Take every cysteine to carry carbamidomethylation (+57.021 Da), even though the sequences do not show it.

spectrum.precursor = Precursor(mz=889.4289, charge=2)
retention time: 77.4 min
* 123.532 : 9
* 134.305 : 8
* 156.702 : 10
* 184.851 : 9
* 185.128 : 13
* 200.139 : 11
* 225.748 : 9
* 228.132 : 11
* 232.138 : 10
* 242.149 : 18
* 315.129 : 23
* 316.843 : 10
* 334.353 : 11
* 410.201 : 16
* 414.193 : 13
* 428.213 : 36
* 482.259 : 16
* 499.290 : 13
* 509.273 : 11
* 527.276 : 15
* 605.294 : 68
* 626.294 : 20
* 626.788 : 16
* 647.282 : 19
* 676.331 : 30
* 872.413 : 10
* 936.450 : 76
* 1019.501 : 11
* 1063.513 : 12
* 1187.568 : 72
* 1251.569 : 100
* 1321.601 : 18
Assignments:
y5+ 605.294
y6+ 676.331
y8+ 936.450
y11+ 1251.569
y11++ 626.294
b2+ 185.128
b3+ 242.149
b5+ 428.213
b6+ 527.276
y11-CH4SO+ 1187.568
b5-H2O+ 410.201
b6-H2O+ 509.273
internal AGAD 315.129
internal PAM[Oxidation]PYA 647.282
Proposed sequence: LAGADVPAM[Oxidation]PYAPTMEK
Estimated confidence: 0.90
Modified residues: oxidation on M9; Calculated monoisotopic mass: 1776.8426 Da; Error: +0.3 ppm; Explained intensity: 71%; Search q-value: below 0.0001; Protein match: Branched-chain alpha-keto acid dehydrogenase E1 subunit (BATR1942_10325, A0ABM5LYK0); Residues: 292-308; Organism: Bacillus atrophaeus; Measured neutral mass: 1776.843 Da; Order not shown by the fragments: L1-A2, A4-D5, P7-M9, P10-Y11, P13-K17

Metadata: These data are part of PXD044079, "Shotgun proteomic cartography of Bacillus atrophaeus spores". Sample species: Bacillus atrophaeus ATCC 9372. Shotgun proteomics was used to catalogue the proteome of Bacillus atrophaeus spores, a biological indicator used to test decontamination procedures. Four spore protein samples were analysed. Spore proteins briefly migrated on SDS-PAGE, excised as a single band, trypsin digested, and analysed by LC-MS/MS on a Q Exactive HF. Recorded for this sample: strain: ATCC 9372; material: spores; extract: SDS-PAGE single band, trypsin digest. The protease here was trypsin. Mass spectrometer used: Q Exactive HF.